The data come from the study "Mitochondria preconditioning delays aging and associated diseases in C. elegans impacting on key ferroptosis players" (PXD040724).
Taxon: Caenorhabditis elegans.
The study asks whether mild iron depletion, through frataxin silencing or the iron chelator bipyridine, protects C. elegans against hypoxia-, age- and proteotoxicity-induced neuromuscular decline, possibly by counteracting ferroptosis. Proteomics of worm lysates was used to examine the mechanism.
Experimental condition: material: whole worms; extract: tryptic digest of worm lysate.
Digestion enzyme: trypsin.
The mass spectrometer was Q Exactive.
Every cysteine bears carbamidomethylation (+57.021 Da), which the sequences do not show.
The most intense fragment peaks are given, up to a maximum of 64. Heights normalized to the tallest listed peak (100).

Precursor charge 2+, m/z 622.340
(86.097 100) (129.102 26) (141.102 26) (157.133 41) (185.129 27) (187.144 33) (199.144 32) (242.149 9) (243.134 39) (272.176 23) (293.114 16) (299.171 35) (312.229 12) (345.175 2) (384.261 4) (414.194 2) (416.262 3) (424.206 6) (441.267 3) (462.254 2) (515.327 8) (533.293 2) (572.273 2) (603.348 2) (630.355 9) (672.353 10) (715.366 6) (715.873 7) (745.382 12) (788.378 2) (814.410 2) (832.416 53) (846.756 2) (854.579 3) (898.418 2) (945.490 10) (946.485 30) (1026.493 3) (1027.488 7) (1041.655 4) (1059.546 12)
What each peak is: y3 +IQR (416.262) | y4 +V (515.327) | y5 +D (630.355) | y6 +D (745.382) | y7 +S (832.416) | y8 +I (945.490) | y9 +N (1059.546) | b2 +AL (185.129) | b3 +N (299.171) | y7-H2O (814.410) | a2 (157.133) | internal IQ (242.149) | imm L/I (86.097)
Candidates, best first: {"ALNISDDVIQR": "90%"}
Modifications: none
Molecular formula: C52H90N16O19
Calculated mass: 1242.6568 Da
Explained intensity: 51%
Source protein: Glutathione synthetase (gss-1, Q21549)
Precursor neutral mass: 1242.665 Da
Order not shown by the fragments: A1-L2, I9-R11